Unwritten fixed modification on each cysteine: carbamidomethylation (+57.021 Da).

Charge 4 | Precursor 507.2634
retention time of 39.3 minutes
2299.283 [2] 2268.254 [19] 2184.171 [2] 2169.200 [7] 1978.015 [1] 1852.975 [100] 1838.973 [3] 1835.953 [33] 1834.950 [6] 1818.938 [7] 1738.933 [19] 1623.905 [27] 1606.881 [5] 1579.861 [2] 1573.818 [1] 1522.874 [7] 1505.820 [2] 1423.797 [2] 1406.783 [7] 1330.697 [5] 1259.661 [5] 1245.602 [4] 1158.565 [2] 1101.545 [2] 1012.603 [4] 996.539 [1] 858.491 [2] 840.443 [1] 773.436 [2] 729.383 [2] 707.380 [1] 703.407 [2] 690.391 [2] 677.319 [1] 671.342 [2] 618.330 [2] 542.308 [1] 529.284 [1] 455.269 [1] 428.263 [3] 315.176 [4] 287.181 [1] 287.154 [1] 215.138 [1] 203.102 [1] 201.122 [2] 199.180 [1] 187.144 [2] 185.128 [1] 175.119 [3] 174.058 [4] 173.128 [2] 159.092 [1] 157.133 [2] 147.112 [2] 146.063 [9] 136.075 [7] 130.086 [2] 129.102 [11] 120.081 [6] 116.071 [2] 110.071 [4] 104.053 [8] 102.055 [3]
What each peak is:
m/z 175.119: y1 +R
m/z 1423.797: y11
m/z 1522.874: y12 +V
m/z 1623.905: y13 +T
m/z 1738.933: y14 +D
m/z 1852.975: y15 +N
m/z 618.330: y15+++
m/z 174.058: b1 +[+42.0106]-M
m/z 1505.820: y12-NH3
m/z 1606.881: y13-NH3
m/z 1834.950: y15-H2O
m/z 1835.953: y15-NH3
m/z 671.342: b11-NH3++
m/z 146.063: a1
m/z 173.128: int TV-CO
m/z 187.144: int TI-CO
m/z 201.122: int TV
m/z 215.138: int TI
m/z 104.053: imm M
m/z 120.081: imm F
Suggested sequence: [+42.0106]-MNDTVTIRTRKFMTNR - 45%; or [+42.0106]-MNDTVTLRTRKFMTNR - 45%
Neutral mass: 2025.024 Da

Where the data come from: This sample is of Mus musculus origin. The peptides were analyzed without enzymatic digestion. Data acquired on Q Exactive.